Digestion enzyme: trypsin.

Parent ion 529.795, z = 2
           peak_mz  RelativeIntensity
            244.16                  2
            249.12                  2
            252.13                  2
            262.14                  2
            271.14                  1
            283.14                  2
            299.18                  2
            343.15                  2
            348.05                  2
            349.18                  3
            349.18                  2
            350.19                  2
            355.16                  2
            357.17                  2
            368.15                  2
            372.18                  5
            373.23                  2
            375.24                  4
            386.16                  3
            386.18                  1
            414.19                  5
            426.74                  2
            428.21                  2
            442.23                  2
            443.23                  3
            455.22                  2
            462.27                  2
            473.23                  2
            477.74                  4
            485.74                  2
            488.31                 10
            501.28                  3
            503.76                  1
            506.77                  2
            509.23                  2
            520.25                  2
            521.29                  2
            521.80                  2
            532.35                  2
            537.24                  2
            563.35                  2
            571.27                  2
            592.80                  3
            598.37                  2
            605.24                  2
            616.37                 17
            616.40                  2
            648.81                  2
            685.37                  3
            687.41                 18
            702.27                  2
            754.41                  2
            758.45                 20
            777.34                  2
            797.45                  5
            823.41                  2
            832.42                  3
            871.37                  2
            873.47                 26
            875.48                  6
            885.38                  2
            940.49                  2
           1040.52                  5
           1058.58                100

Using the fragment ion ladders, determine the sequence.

At charge 2+, a precursor m/z of 529.795 gives a neutral mass of 1057.575 Da.

Take water plus a proton (19.018) as the start and read the y series from the C-terminus:
y2 262.14: +243.12 = a gap that could be D + K, or R + S
y3 375.24: +113.10 = L/I
y4 488.31: +113.07 = L/I
y5 616.37: +128.06 = Q
y6 687.41: +71.04 = A
y7 758.45: +71.04 = A
y8 873.47: +115.02 = D
MH+ minus the last y ion: 185.11 = a gap that could be G + K

b series, N-terminal residue first, counted from a proton (1.007):
b 372.18: +371.17 = unidentified residues
b 443.23: +71.05 = A
b 797.45: +354.22 = unidentified residues
Going from the last b ion to the whole peptide (MH+ minus water): 243.12 = a gap that could be D + K, or R + S

What the steps support is <185.11>DAAQLL<243.12>; they leave the rest open. Read L as L or I.

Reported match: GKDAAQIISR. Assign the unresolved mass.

185.11 = GK (calculated 185.116)
243.12 = SR (calculated 243.133)
The peptide's calculated mass is 1057.588 Da.

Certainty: 99%
Fragment annotation:
y2	262.14
AAQ internal	271.14
b3-H2O	283.14
b4-NH3	355.16
b4	372.18
y3	375.24
DAAQ internal	386.16
b5	443.23
y4	488.31
y9 2+	501.28
precursor-NH3 2+	521.29
b6	571.27
y5-H2O	598.37
y5	616.37
y6	687.41
y7	758.45
b8	797.45
y8	873.47
precursor	1058.58